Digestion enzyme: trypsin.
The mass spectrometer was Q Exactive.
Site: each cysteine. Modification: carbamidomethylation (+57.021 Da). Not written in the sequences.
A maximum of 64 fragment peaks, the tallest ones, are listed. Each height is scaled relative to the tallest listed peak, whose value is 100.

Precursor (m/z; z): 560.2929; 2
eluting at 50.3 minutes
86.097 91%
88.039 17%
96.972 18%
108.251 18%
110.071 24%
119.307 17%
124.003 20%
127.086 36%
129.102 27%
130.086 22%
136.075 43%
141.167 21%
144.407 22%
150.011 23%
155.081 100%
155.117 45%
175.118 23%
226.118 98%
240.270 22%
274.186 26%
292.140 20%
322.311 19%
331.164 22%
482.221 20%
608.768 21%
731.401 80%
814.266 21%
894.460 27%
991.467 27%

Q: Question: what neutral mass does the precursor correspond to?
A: Mass (neutral) 1118.571 Da, computed as (m/z − 1.00728) × 2.

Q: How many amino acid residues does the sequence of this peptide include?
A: It contains 11 residues.

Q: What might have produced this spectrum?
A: GPAYGLSAEVR (prob. 99%)

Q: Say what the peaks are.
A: imm L/I = 86.097 | a2 = 127.086 | imm Y = 136.075 | b2 = 155.081 | y1 = 175.118 | b3 = 226.118 | y2 = 274.186 | y7 = 731.401 | y8 = 894.460

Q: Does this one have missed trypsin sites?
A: No site was missed.

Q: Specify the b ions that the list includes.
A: b2 and b3.

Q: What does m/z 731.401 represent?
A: The peak at m/z 731.401 belongs to y7, i.e. the last 7 residues (GLSAEVR), charge 1+.